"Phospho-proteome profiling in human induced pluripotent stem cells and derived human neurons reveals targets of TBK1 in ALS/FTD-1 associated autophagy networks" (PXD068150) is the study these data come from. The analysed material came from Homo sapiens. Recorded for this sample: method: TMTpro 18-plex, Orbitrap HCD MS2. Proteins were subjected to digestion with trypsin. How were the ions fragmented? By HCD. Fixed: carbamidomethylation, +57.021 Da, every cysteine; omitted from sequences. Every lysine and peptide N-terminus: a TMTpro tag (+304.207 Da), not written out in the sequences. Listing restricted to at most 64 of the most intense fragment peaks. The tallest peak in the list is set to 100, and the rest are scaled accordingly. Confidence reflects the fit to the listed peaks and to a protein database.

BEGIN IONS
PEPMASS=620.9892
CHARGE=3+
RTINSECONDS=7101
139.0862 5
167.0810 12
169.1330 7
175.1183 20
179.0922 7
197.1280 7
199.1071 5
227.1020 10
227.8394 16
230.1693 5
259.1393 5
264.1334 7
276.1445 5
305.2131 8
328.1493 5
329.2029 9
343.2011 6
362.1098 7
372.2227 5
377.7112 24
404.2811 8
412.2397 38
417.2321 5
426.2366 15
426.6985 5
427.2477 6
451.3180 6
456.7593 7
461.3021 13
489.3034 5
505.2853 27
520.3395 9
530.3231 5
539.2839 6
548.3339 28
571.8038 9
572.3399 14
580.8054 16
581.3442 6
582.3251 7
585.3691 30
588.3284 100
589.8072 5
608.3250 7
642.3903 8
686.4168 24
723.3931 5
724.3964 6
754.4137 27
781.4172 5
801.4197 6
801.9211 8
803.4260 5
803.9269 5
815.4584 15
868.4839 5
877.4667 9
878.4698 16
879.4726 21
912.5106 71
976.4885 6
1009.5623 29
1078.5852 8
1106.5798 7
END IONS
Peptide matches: {"VGSHS[Phospho]PPETPVLTR": "99%"}
PTMs: phosphorylation on S5
Calculated mass: 1859.9467 Da
Matched intensity: 66%
Cleavages seen: 10 of 13
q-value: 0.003
Protein match: MYND-type zinc finger-containing chromatin reader ZMYND8 (ZMYND8, Q9ULU4)
Residues: 752-765
Species: Homo sapiens
Termini: one end was not made by the enzyme
Residues the ladder does not order: P10-T13
Assigned peaks: internal-PV-CO 169.1330, y1 175.1183, internal-PV 197.1280, internal-TP 199.1071, internal-PE 227.1020, y2-NH3 259.1393, intact tag 305.2131, internal-PET 328.1493, b4^2+ 343.2011, internal-S[Phospho]PP 362.1098, y3-NH3 372.2227, b5-H3PO4^2+ 377.7112, b1 404.2811, b6-H3PO4^2+ 426.2366, b5^2+ 426.6985, y8^2+ 456.7593, b2 461.3021, y9^2+ 505.2853, a3 520.3395, b3-H2O 530.3231, b8-H3PO4^2+ 539.2839, b3 548.3339, y5 585.3691, prec-H3PO4^3+ 588.3284, b9-H3PO4^2+ 589.8072, y11-H3PO4^2+ 608.3250, y6 686.4168, b5-H3PO4 754.4137, y7 815.4584, y8 912.5106, y9 1009.5623, y10-H3PO4 1078.5852